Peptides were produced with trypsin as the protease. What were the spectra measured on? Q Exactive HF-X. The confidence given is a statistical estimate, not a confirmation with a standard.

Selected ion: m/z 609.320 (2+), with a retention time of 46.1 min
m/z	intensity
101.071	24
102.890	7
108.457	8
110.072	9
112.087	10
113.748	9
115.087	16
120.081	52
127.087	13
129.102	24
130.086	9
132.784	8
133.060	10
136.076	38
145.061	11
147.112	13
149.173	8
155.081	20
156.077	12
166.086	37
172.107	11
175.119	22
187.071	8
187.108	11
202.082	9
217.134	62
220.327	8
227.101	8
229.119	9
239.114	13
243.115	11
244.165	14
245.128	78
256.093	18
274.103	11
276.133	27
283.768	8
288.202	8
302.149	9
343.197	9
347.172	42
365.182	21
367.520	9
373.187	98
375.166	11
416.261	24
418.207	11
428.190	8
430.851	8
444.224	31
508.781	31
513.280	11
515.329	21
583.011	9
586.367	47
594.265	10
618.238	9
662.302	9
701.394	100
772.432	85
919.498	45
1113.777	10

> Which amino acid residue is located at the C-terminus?
R, that is, arginine.

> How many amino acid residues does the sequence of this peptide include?
13 amino acid residues.

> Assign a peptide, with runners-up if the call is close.
SGGPFADAVAAVR
Confidence: very strong, 99%

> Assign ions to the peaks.
y7 (701.39) | int. GPFA (373.19) | y8 (772.43) | imm. F (120.08) | y6 (586.37) | y9 (919.50) | y10^2 (508.78) | y4 (416.26) | y1 (175.12) | y5 (515.33) | b2 (145.06) | imm. R-NH3 (112.09) | int. GPF (302.15) | b3 (202.08) | b5-H2O (428.19)

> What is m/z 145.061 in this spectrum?
For m/z 145.061, the assignment is b2: the first 2 residues (SG), charge 1+.

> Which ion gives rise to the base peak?
Peak m/z 701.394 -> y7: the last 7 residues (DAVAAVR), charge 1+.

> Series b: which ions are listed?
b2 and b3.

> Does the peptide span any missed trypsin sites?
None.